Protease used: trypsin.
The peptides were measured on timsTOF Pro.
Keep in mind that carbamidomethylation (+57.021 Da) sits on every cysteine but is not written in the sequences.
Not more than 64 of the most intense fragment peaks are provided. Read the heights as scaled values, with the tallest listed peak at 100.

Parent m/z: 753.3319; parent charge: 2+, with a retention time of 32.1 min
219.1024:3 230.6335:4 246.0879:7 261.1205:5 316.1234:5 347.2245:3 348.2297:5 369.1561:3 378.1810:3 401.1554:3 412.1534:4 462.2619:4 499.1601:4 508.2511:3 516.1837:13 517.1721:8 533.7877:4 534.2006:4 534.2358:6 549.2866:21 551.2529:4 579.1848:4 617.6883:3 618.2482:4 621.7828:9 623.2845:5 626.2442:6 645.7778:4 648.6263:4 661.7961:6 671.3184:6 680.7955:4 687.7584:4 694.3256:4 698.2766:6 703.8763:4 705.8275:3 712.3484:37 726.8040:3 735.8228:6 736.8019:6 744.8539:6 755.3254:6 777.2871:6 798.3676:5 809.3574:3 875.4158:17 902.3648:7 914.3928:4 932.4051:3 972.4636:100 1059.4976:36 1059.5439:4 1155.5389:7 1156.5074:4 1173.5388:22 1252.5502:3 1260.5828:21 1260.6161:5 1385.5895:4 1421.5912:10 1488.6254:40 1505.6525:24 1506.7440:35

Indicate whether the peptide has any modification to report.
No, there is none to report.

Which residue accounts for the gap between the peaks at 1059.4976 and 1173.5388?
The gap equals 114.0412 and corresponds to asparagine (N), which has a residue mass of 114.0429.

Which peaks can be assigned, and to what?
y3 +SLK 347.2245, y4 +D 462.2619, y5 +S 549.2866, y6 +Y 712.3484, y7 +Y 875.4158, y8 +P 972.4636, y9 +S 1059.4976, y10 +N 1173.5388, y11 +S 1260.5828, b2 +MN 246.0879, b5 +SNS 534.2006, y10-H2O 1155.5389, y10-NH3 1156.5074, y11-H2O²⁺ 621.7828, b5-H2O 516.1837, b5-NH3 517.1721, b7-NH3 777.2871, prec 1505.6525, internal PY 261.1205, internal NSN 316.1234, internal PYYSD 626.2442

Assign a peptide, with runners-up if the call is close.
1) MNSNSPYYSDSLK (very high, 99%)